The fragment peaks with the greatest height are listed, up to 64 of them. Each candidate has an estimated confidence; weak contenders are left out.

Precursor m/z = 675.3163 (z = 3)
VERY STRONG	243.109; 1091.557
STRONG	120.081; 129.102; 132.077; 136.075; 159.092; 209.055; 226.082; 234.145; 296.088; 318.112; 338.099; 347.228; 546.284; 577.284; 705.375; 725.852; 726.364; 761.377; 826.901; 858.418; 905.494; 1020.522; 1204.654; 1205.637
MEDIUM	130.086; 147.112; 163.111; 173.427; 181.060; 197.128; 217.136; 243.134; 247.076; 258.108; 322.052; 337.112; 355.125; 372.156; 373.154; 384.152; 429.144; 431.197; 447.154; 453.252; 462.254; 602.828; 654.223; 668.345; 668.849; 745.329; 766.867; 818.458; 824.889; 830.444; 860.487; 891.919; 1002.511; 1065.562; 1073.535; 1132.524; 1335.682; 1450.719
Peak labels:
y1-H2O	129.102
y1-NH3	130.086
y1	147.112
b2-NH3	226.082
y2	234.145
b2	243.109
internal DM	247.076
internal QE	258.108
internal MAD	318.112
y3	347.228
b3-NH3	355.125
b3	372.156
internal ADMI	431.197
internal EMAD	447.154
y8++	453.252
y4	462.254
y10++	546.284
y5	577.284
y11++	602.828
y12++	668.345
y12++ isotope	668.849
y6	705.375
y13++	725.852
y14++	761.377
y7	818.458
y15++	826.901
y8	905.494
y9-H2O	1002.511
y9	1020.522
y10-H2O	1073.535
y10	1091.557
y11	1204.654
y12	1335.682
y13	1450.719
Candidate peptides:
#1 NQEMADMIADSLKDDLSK [99%]
Chemical formula: C82H138N22O33S2; Theoretical neutral mass: 2022.9238 Da; Mass error: +1.6 ppm; Share of listed intensity explained: 65%; Cleavages seen: 16 of 17; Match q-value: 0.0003; Protein match: Lipid droplet-associated hydrolase (LDAH, Q9H6V9); Species: Homo sapiens; Precursor neutral mass: 2022.927 Da

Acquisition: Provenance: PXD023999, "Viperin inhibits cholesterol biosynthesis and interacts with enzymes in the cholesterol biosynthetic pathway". The analysed material came from Homo sapiens. Enzymatic digestion was performed using trypsin. The instrument was Orbitrap Fusion, and the fragmentation method was HCD.